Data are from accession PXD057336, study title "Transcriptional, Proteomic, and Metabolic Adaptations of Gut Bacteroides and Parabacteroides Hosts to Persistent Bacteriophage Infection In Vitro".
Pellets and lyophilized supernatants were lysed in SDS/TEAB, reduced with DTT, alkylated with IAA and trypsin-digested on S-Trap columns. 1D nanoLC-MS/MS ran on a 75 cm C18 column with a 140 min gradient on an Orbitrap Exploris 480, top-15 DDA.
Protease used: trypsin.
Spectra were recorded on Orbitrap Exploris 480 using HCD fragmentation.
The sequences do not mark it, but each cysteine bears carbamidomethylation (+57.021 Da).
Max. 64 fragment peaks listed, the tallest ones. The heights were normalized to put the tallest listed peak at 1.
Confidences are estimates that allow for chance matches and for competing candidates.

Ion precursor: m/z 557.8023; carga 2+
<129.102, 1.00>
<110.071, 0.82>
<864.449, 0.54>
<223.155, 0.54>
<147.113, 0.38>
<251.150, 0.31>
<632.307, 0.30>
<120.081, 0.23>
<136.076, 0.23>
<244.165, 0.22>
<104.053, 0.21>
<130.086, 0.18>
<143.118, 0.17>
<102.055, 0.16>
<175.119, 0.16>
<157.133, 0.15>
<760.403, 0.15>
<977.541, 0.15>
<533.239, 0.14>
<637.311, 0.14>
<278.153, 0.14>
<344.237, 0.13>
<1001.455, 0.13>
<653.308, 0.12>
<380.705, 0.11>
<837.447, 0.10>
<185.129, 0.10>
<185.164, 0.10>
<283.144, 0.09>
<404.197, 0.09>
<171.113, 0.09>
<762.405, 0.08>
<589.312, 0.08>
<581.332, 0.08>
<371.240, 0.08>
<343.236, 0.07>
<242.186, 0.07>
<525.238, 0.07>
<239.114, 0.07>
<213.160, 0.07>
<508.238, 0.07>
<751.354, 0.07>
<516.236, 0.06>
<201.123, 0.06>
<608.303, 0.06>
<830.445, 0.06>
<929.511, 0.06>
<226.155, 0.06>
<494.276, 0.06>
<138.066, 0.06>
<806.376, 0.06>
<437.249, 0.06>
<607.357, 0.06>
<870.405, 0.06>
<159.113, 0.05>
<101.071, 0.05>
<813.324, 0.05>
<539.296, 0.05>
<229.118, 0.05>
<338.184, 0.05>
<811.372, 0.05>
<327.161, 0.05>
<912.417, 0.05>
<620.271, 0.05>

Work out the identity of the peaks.
147.11 -> y1 | 278.15 -> y2 | 864.45 -> y8 | 977.54 -> y9 | 251.15 -> b2 | 338.18 -> b3 | 494.28 -> b5 | 607.36 -> b6 | 837.45 -> b8 | 129.10 -> y1-H2O | 130.09 -> y1-NH3 | 223.16 -> a2 | 185.16 -> VL-CO internal | 201.12 -> IS internal | 213.16 -> VL internal | 102.06 -> imm(E) | 104.05 -> imm(M) | 110.07 -> imm(H)

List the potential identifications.
HISGVLTEMK, confident, 99%

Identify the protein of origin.
Bifunctional metallophosphatase/5'-nucleotidase (DWZ95_10530, A0A415N9E5, Bacteroides intestinalis), residues 299 to 308; it is shared, with other genes numbering 3.